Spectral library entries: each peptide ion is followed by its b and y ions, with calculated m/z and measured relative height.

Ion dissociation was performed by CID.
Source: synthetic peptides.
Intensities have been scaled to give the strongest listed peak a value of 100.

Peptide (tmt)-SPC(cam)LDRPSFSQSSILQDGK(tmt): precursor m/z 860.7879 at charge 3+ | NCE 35
376.276 <14> "y1", 433.297 <50> "y2", 548.324 <7> "y3"
676.383 <14> "y4", 752.874 <7> "b11^2", 763.407 <7> "y12^2"
789.467 <21> "y5", 796.390 <21> "b12^2", 802.397 <36> "b5"
811.933 <7> "y13^2", 839.906 <79> "b13^2", 889.984 <57> "y14^2"
896.448 <14> "b14^2", 952.991 <21> "b15^2", 989.583 <7> "y7"
1017.020 <14> "b16^2", 1074.533 <100> "b17^2", 1132.581 <57> "y18^2"
1204.673 <7> "y9"

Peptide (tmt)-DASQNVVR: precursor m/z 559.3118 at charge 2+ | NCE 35
175.119 <33> "y1", 274.187 <8> "y2", 345.197 <60> "b1"
373.256 <32> "y3", 416.234 <24> "b2", 487.299 <11> "y4"
503.266 <26> "b3", 615.357 <7> "y5", 631.325 <31> "b4"
702.389 <30> "y6", 745.368 <96> "b5", 773.426 <100> "y7"
844.436 <95> "b6", 943.505 <78> "b7"

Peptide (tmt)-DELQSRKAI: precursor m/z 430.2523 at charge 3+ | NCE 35
132.102 <5> "y1", 203.139 <7> "y2", 287.687 <7> "y5^2"
345.197 <63> "b1", 351.716 <34> "y6^2", 408.259 <100> "y7^2"
472.780 <41> "y8^2", 474.240 <73> "b2", 479.761 <15> "b6^2"
487.335 <12> "y4", 543.809 <95> "b7^2", 574.367 <34> "y5"
579.327 <41> "b8^2", 587.324 <34> "b3", 702.426 <15> "y6"
715.382 <2> "b4"

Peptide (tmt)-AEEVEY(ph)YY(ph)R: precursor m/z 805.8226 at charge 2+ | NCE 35
301.207 <21> "b1", 418.149 <9> "y2", 430.250 <50> "b2"
559.292 <78> "b3", 581.212 <19> "y3", 591.201 <3> "y7^2"
655.723 <1> "y8^2", 658.361 <52> "b4", 787.404 <100> "b5"
824.242 <56> "y4", 953.284 <9> "y5", 1030.433 <41> "b6"
1052.353 <56> "y6", 1181.395 <5> "y7", 1193.496 <24> "b7"
1310.438 <7> "y8", 1436.526 <24> "b8"

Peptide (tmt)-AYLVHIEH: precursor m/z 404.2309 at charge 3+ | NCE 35
156.077 <27> "y1", 268.135 <83> "y4^2", 285.119 <10> "y2"
301.207 <4> "b1", 317.669 <18> "y5^2", 374.211 <4> "y6^2"
398.203 <24> "y3", 407.245 <14> "b5^2", 455.743 <3> "y7^2"
463.787 <17> "b6^2", 464.271 <46> "b2", 528.308 <61> "b7^2"
535.262 <72> "y4", 577.355 <100> "b3", 634.331 <12> "y5"
676.423 <70> "b4", 813.482 <2> "b5"

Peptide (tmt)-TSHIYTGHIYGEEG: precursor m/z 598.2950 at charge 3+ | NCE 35
205.082 <2> "y2", 278.158 <6> "b3^2", 334.700 <15> "b4^2"
391.146 <2> "y4", 402.680 <2> "y7^2", 416.232 <10> "b5^2"
418.250 <4> "b2", 466.756 <4> "b6^2", 481.714 <4> "y9^2"
495.266 <4> "b7^2", 554.209 <19> "y5", 555.309 <33> "b3"
563.796 <56> "b8^2", 620.338 <21> "b9^2", 667.293 <4> "y6"
668.393 <6> "b4", 688.318 <4> "y12^2", 701.869 <40> "b10^2"
730.380 <13> "b11^2", 731.833 <4> "y13^2", 794.901 <100> "b12^2"
804.352 <2> "y7", 859.423 <6> "b13^2", 861.374 <4> "y8"
962.421 <2> "y9", 1125.485 <8> "y10", 1126.584 <6> "b8"

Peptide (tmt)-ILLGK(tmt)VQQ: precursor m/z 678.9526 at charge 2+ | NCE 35
275.135 <1> "y2", 343.254 <35> "b1", 451.287 <2> "y6^2"
456.338 <38> "b2", 492.355 <41> "b5^2", 507.829 <1> "y7^2"
541.889 <38> "b6^2", 569.422 <40> "b3", 605.918 <100> "b7^2"
626.444 <7> "b4", 731.461 <7> "y4", 788.483 <60> "y5"
901.567 <44> "y6", 983.702 <5> "b5", 1014.651 <60> "y7"
1082.770 <8> "b6", 1210.829 <2> "b7"